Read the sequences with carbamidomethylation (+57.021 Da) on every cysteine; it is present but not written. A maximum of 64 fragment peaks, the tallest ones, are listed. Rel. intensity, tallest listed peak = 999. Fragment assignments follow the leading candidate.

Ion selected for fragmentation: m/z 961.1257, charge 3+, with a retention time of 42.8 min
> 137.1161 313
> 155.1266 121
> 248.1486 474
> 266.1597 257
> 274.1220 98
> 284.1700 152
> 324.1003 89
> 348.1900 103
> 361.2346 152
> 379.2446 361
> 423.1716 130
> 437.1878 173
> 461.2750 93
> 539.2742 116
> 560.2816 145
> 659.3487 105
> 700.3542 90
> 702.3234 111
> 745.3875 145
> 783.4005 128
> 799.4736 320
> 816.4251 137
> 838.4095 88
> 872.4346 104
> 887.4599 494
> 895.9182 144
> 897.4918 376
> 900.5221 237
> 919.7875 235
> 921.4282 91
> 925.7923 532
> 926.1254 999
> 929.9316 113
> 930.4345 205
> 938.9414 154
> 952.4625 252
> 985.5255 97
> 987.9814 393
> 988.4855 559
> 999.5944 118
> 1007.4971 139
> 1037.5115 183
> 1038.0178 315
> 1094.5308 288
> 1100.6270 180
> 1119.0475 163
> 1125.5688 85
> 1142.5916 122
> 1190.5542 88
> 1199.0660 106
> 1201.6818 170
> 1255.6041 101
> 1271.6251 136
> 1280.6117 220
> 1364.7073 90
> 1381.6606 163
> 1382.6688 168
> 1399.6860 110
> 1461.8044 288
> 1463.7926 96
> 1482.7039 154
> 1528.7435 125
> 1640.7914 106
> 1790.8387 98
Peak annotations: y1 +K[+8.0142] at 155.1266; y2 +E at 284.1700; y7 at 745.3875; y8 +A at 816.4251; b2 +EK[+8.0142] at 266.1597; b3 +L at 379.2446; b4 +C at 539.2742; b5 +Y at 702.3234; b7 +VA at 872.4346; b8 +L at 985.5255; y1-H2O at 137.1161; y9-H2O at 897.4918; b2-H2O at 248.1486; b3-H2O at 361.2346; b6-H2O at 783.4005; b21-H2O^2 at 1190.5542; int CYV at 423.1716; int LCY at 437.1878
Possible sequences:
- EK[+8.0142]LCYVALDFEQEMAMVASSSSLEK[+8.0142], good, 90%
Theoretical neutral mass: 2880.3566 Da; Share of listed intensity explained: 27%; Cleavages seen: 10 of 24; Protein match: POTE ankyrin domain family member J (POTEJ, P0CG39); Taxon: Homo sapiens; Measured neutral mass: 2880.355 Da; Residues whose order the peaks leave open: E1-K2, V6-A7, D9-V17, S19-L23

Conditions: The sample was sourced from Homo sapiens. Experimental condition: strain: PC-3; material: cells; extract: streptavidin pull-down of APEX-biotinylated proteins; silac mix: light empty-vector APEX control and heavy APEX-G3BP1. Digestion was done with trypsin. The instrument in this experiment was Orbitrap Fusion Lumos; ions were fragmented by HCD.